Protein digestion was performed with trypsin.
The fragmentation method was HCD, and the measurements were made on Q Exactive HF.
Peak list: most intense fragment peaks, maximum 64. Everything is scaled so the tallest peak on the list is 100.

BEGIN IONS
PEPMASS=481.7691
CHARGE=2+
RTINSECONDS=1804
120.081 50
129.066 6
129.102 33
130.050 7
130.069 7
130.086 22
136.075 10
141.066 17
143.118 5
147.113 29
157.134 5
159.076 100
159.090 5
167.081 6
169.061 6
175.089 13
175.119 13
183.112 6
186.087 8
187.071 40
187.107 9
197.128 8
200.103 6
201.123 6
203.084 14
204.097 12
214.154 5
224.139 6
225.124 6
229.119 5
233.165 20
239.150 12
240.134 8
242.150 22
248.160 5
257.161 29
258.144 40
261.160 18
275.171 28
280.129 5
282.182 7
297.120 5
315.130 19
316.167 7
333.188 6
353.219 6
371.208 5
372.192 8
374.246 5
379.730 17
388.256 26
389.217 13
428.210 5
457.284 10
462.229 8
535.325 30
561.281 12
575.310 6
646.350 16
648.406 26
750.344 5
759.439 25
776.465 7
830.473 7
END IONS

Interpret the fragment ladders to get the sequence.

The precursor is at m/z 481.7691, its charge is 2+, and its neutral mass is 961.524 Da.

y-ion ladder, read starting at the C-terminus, from H2O plus a proton (19.018):
y1 147.113: +128.095 = K
y2 275.171: +128.058 = Q
y3 388.256: +113.085 = L/I
y4 535.325: +147.069 = F
y5 648.406: +113.081 = L/I
y6 776.465: +128.059 = Q
Remainder from the last y ion to MH+: 186.07 = a mass that would fit W, or A + D, or E + G

From a start of one proton (1.007), the b ions read from the N-terminal end:
b? 187.071: +186.064 = a mass that would fit W, or A + D, or E + G
b? 315.130: +128.059 = Q
b? 428.210: +113.080 = L/I

So far the sequence reads {186.064}QLFLQK, with masses in place of the unread parts. Leu and Ile weigh the same, so both are written L.

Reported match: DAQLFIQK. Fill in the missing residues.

DA accounts for the 186.064 gap (calc. 186.064).
Total: 961.523 Da calculated, 961.524 Da from the precursor.

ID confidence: almost certain
Explained peaks: 120.081 [imm F] | 129.102 [y1-H2O+] | 130.086 [y1-NH3+] | 147.113 [y1+] | 159.076 [a2+] | 169.061 [b2-H2O+] | 187.071 [b2+] | 200.103 [internal-AQ] | 214.154 [internal-QL-CO] | 233.165 [internal-LF-CO] | 242.150 [internal-QL] | 257.161 [y2-H2O+] | 258.144 [y2-NH3+] | 261.160 [internal-LF] | 275.171 [y2+] | 297.120 [b3-H2O+] | 315.130 [b3+] | 374.246 [internal-LFI] | 388.256 [y3+] | 389.217 [internal-QLF] | 428.210 [b4+] | 535.325 [y4+] | 648.406 [y5+] | 759.439 [y6-NH3+] | 776.465 [y6+] | 830.473 [y7-NH3+]